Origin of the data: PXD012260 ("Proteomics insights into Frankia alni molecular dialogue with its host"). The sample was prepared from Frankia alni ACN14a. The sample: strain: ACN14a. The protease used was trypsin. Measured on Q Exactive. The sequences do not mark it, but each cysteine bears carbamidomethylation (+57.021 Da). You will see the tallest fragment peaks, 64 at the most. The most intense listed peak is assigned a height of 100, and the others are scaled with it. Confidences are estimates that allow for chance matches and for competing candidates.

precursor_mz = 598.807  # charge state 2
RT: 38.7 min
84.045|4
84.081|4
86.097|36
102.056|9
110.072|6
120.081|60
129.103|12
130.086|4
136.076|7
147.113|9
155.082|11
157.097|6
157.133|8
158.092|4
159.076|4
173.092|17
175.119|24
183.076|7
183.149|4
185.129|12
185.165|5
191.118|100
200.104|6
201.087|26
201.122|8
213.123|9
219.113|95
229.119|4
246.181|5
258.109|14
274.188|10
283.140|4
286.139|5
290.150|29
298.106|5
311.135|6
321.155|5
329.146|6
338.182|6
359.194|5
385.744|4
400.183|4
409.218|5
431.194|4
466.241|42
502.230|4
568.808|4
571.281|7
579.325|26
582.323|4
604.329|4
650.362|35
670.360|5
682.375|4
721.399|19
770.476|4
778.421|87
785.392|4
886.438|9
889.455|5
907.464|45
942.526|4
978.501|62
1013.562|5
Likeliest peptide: AFAEGAALGAYR [0.99]
Modifications: none
Elemental formula: C54H81N15O16
Calculated mass: 1195.5986 Da
Explained intensity: 80%
Bond coverage: 10 of 11
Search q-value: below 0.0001
Stretches of unproven order: A1-F2
What each peak is:
immonium E-18: 84.045
immonium L/I: 86.097
immonium E: 102.056
immonium F: 120.081
immonium Y: 136.076
internal-AL-28: 157.133
y1-17: 158.092
internal-AE-28: 173.092
y1: 175.119
internal-AE-18: 183.076
internal-AL: 185.129
a2: 191.118
internal-GAA: 200.104
internal-AE: 201.087
b2: 219.113
internal-AEG: 258.109
b3: 290.150
y2-17: 321.155
internal-AEGA: 329.146
y2: 338.182
y3: 409.218
y4: 466.241
y5: 579.325
y6: 650.362
y7: 721.399
y8: 778.421
y9-18: 889.455
y9: 907.464
y10: 978.501